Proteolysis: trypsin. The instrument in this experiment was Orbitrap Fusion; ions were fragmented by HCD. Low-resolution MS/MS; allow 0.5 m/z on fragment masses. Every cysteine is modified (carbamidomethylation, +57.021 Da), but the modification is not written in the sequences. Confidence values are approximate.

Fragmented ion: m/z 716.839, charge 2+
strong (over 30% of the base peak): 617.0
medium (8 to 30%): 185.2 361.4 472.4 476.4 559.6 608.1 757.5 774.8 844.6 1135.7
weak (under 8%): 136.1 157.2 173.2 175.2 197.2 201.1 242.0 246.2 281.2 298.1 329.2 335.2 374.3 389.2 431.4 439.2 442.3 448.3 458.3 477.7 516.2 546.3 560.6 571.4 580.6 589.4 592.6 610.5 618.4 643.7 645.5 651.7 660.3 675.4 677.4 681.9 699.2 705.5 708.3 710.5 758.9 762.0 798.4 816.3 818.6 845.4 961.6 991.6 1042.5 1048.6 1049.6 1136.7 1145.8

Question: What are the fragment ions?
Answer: 157.2 [y(1)-H2O]; 173.2 [a(2)]; 175.2 [y(1)]; 201.1 [b(2)]; 246.2 [y(2)]; 442.3 [b(5)]; 472.4 [y(4)]; 559.6 [y(5) or y(11)-H2O(2+)]; 571.4 [b(6)-H2O]; 589.4 [b(6)]; 608.1 [y(12)-H2O(2+)]; 617.0 [y(12)(2+)]; 660.3 [y(6)]; 757.5 [y(7)]; 844.6 [y(8)]; 845.4 [y(8) isotope]; 961.6 [b(10)]; 991.6 [y(9)]; 1048.6 [y(10)]; 1049.6 [y(10) isotope]; 1135.7 [y(11)]; 1136.7 [y(11) isotope]

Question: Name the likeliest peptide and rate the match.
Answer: AEPSGFSPTSPEAR
Confidence: near certain

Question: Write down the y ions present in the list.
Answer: y1, y2, y4, y6, y7, y8, y9, y10, y11 and y12.

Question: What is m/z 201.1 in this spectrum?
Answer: The peak at m/z 201.1 is the ion b(2), which here means the first 2 residues (AE), charge 1+.

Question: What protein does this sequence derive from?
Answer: S49 family peptidase (BK022_08455, A0A1S1P7E6), residues 179 to 192; number of other genes with the same peptide: 1.

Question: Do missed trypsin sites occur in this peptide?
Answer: Count: 0.